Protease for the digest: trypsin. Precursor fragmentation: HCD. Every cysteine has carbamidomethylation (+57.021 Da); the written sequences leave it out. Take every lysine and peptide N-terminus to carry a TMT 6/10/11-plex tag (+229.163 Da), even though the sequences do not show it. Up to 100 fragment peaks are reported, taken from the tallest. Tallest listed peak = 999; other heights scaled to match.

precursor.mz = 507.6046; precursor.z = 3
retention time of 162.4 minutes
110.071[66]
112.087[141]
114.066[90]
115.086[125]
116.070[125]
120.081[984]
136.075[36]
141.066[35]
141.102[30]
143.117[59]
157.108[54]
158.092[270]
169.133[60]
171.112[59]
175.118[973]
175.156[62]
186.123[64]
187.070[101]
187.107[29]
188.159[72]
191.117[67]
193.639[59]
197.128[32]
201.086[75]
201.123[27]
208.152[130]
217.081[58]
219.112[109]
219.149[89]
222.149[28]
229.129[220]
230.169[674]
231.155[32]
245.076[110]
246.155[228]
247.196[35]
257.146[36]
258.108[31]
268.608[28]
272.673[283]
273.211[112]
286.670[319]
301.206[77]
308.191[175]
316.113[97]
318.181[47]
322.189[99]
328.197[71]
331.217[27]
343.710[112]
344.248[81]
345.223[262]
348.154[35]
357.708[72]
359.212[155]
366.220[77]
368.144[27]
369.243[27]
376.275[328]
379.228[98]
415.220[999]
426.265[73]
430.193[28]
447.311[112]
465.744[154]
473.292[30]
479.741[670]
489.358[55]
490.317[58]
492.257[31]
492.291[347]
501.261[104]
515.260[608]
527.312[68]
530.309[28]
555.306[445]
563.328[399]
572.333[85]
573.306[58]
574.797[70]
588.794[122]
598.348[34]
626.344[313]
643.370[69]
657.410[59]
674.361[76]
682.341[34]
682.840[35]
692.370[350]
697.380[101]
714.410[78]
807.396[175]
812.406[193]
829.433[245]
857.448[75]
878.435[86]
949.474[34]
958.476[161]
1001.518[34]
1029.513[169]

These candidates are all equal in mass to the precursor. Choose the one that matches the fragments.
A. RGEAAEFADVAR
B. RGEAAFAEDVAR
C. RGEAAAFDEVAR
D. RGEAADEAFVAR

Answer: D

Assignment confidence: 0.99
Interpreted peaks: 112.087 -> R-NH3 immonium | 120.081 -> F immonium | 143.117 -> int. VA-CO | 157.108 -> y1-H2O | 158.092 -> y1-NH3 | 171.112 -> int. VA | 175.118 -> y1 | 187.070 -> int. GE | 191.117 -> int. AF-CO | 193.639 -> b1++ | 201.086 -> int. EA | 217.081 -> int. DE-CO | 219.112 -> int. AF | 222.149 -> b2++ | 229.129 -> y2-NH3 | 230.169 -> intact tag | 245.076 -> int. DE | 246.155 -> y2 | 258.108 -> int. GEA | 286.670 -> b3++ | 316.113 -> int. ADE | 318.181 -> int. AFV | 322.189 -> b4++ | 328.197 -> y3-NH3 | 345.223 -> y3 | 348.154 -> int. EAF | 357.708 -> b5++ | 415.220 -> b6++ | 426.265 -> b2-NH3 | 479.741 -> b7++ | 492.291 -> y4 | 515.260 -> b8++ | 555.306 -> b3-NH3 | 563.328 -> y5 | 572.333 -> b3 | 588.794 -> b9++ | 626.344 -> b4-NH3 | 643.370 -> b4 | 674.361 -> y6-H2O | 692.370 -> y6 | 697.380 -> b5-NH3 | 714.410 -> b5 | 807.396 -> y7 | 812.406 -> b6-NH3 | 829.433 -> b6 | 878.435 -> y8 | 949.474 -> y9 | 958.476 -> b7 | 1001.518 -> a8 | 1029.513 -> b8